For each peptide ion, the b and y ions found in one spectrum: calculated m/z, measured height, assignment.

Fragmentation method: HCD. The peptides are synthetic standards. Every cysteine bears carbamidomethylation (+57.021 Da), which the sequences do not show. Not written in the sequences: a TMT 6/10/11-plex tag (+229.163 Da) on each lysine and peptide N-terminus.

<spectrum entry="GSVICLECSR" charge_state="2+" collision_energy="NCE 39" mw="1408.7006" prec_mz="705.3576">
<mz>175.12 262.15 287.19 374.22 422.18 473.29 551.22 586.38 664.31 746.41 824.34 859.49 937.42 988.53 1036.49 1123.52 1148.56</mz>
<h>73.0 22.0 25.0 64.0 64.0 100.0 13.0 94.0 15.0 79.0 26.0 28.0 21.0 29.0 9.0 10.0 3.0</h>
<ann>"y1" "y2" "b1" "b2" "y3" "b3" "y4" "b4" "y5" "b5" "y6" "b6" "y7" "b7" "y8" "y9" "b8"</ann>
</spectrum>

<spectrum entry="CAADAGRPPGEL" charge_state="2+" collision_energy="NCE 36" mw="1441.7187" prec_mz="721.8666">
<mz>390.20 415.22 461.24 466.23 512.27 514.76 532.28 591.80 647.30 656.32 668.37 718.34 725.39 775.36 796.43 911.46 931.46 982.50 1053.53</mz>
<h>32.6 15.2 15.2 32.6 100.0 2.2 15.2 6.5 91.3 21.7 2.2 13.0 6.5 10.9 93.5 13.0 17.4 17.4 21.7</h>
<ann>"b1" "y4" "b2" "b7 2+" "y5" "b8 2+" "b3" "b10 2+" "b4" "b11 2+" "y6" "b5" "y7" "b6" "y8" "y9" "b7" "y10" "y11"</ann>
</spectrum>

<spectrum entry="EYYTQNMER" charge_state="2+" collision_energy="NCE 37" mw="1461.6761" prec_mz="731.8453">
<mz>175.12 304.16 359.21 435.20 522.28 549.24 677.30 685.34 778.35 786.39 914.45 941.41 1028.49 1104.48 1159.53 1288.57</mz>
<h>100.0 4.0 47.0 6.0 33.0 10.0 7.0 37.0 14.0 28.0 24.0 20.0 28.0 39.0 8.0 20.0</h>
<ann>"y1" "y2" "b1" "y3" "b2" "y4" "y5" "b3" "y6" "b4" "b5" "y7" "b6" "y8" "b7" "b8"</ann>
</spectrum>

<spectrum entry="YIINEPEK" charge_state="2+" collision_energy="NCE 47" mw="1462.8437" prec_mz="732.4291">
<mz>376.28 393.23 505.32 506.32 602.37 619.40 731.41 733.44 845.46 862.49</mz>
<h>30.0 100.0 8.0 38.0 25.0 9.0 2.0 7.0 2.0 1.0</h>
<ann>"y1" "b1" "y2" "b2" "y3" "b3" "y4" "b4" "y5" "b5"</ann>
</spectrum>

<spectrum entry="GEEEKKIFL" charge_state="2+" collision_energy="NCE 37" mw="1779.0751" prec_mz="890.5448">
<mz>287.19 416.23 516.29 545.28 553.89 618.41 674.32 682.93 694.92 747.45 749.51 751.46 825.00 1031.58 1106.77 1364.86 1493.90</mz>
<h>10.0 22.0 4.0 21.0 16.0 11.0 21.0 15.0 100.0 3.0 18.0 73.0 50.0 21.0 12.0 9.0 7.0</h>
<ann>"b1" "b2" "b5 2+" "b3" "y5 2+" "y6 2+" "b4" "y7 2+" "b6 2+" "y8 2+" "y4" "b7 2+" "b8 2+" "b5" "y5" "y7" "y8"</ann>
</spectrum>

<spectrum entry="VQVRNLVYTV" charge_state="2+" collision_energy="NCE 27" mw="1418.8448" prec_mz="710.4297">
<mz>118.09 219.13 329.24 382.20 413.76 457.30 470.30 519.83 556.37 601.37 651.89 963.56 1038.66 1091.62 1201.73</mz>
<h>2.0 28.0 22.0 12.0 5.0 5.0 13.0 44.0 6.0 76.0 100.0 4.0 16.0 16.0 10.0</h>
<ann>"y1" "y2" "b1" "y3" "b5 2+" "b2" "b6 2+" "b7 2+" "b3" "b8 2+" "b9 2+" "y8" "b7" "y9" "b8"</ann>
</spectrum>

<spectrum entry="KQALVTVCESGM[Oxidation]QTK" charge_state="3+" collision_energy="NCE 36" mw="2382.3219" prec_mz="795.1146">
<mz>294.22 358.25 376.28 376.71 393.77 450.31 477.32 499.84 550.37 593.28 599.90 605.38 679.92 715.49 744.44 752.42 786.52 787.95 809.44 816.46 889.98 896.47 899.61 998.68 1004.53 1025.51 1099.72 1185.54 1198.79 1284.61 1358.82 1385.66 1484.73 1487.87 1574.90 1631.92</mz>
<h>1.0 9.0 31.0 2.0 36.0 75.0 36.0 75.0 100.0 1.0 34.0 26.0 24.0 6.0 27.0 5.0 10.0 14.0 11.0 11.0 2.0 16.0 20.0 22.0 3.0 8.0 18.0 13.0 9.0 3.0 4.0 4.0 1.0 4.0 1.0 1.0</h>
<ann>"b1 2+" "b2 2+" "y1" "y4 2+" "b3 2+" "b4 2+" "y2" "b5 2+" "b6 2+" "y8 2+" "b7 2+" "y3" "b8 2+" "b2" "b9 2+" "y4" "b3" "b10 2+" "y5" "b11 2+" "b12 2+" "y6" "b4" "b5" "b14 2+" "y7" "b6" "y8" "b7" "y9" "b8" "y10" "y11" "b9" "b10" "b11"</ann>
</spectrum>

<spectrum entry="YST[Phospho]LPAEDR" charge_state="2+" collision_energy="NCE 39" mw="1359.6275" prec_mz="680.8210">
<mz>175.12 290.15 393.23 419.19 480.27 490.23 587.28 700.36</mz>
<h>100.0 63.0 36.0 3.0 13.0 3.0 36.0 23.0</h>
<ann>"y1" "y2" "b1" "y3" "b2" "y4" "y5" "y6"</ann>
</spectrum>

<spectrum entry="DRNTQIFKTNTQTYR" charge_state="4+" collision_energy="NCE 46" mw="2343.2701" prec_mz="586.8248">
<mz>175.12 251.15 308.17 338.18 345.20 358.70 422.73 439.23 479.27 487.96 501.30 521.64 552.80 559.65 567.29 593.34 615.34 620.85 636.02 667.37 668.34 694.38 716.39 724.06 750.92 782.38 814.95 838.98 844.45 883.43 922.50 957.53 1085.59 1104.60</mz>
<h>100.0 32.0 12.0 22.0 44.0 11.0 48.0 23.0 18.0 14.0 8.0 7.0 11.0 19.0 15.0 8.0 2.0 10.0 7.0 5.0 18.0 21.0 11.0 3.0 9.0 17.0 2.0 3.0 10.0 25.0 5.0 5.0 3.0 5.0</h>
<ann>"y1" "b2 2+" "b3 2+" "y2" "b1" "b4 2+" "b5 2+" "y3" "b6 2+" "b8 3+" "b2" "b9 3+" "b7 2+" "b10 3+" "y4" "b11 3+" "b3" "y8 2+" "b12 3+" "y14 3+" "y5" "y9 2+" "b4" "b14 3+" "y10 2+" "y6" "y11 2+" "b10 2+" "b5" "y7" "y13 2+" "b6" "b14 2+" "b7"</ann>
</spectrum>